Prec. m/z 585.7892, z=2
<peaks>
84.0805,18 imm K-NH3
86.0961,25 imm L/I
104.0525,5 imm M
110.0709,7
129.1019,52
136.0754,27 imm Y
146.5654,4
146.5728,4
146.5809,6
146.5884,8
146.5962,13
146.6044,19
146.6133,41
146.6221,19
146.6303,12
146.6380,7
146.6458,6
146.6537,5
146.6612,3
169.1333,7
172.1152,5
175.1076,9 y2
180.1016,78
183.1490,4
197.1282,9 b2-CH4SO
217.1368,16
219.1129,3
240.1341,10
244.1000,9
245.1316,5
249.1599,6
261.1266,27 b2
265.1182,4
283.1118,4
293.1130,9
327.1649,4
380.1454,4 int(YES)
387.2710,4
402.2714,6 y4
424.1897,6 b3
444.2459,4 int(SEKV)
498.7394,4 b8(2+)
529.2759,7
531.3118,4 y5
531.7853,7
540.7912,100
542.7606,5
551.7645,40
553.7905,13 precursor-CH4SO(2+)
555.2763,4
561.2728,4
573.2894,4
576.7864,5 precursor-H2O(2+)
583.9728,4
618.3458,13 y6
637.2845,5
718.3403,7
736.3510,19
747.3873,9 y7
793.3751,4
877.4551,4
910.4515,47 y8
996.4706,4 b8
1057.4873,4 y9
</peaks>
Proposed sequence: LM(ox)YESEKVGV - near certain, 99%
Formula: C51H83N11O18S; Share of listed intensity explained: 29%; Cleavages seen: 7 of 9; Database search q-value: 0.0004; Source protein: Synaptosomal-associated protein 29 (SNAP29, O95721); Species: Homo sapiens

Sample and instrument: The sample analysed here came from Homo sapiens. Recorded for this sample: run type: fraction series; strain: SK-N-MC expressing HLA-A*02:01; material: cells; health: Ewing sarcoma; treatment: interferon gamma; dose: 100 IU/mL; time: 24 h; extract: HLA class I peptides (bb7.2 immunoprecipitation); fraction: 7. The spectra come from peptides that were not subjected to protease digestion. The fragmentation method was HCD, and the measurements were made on Orbitrap Fusion.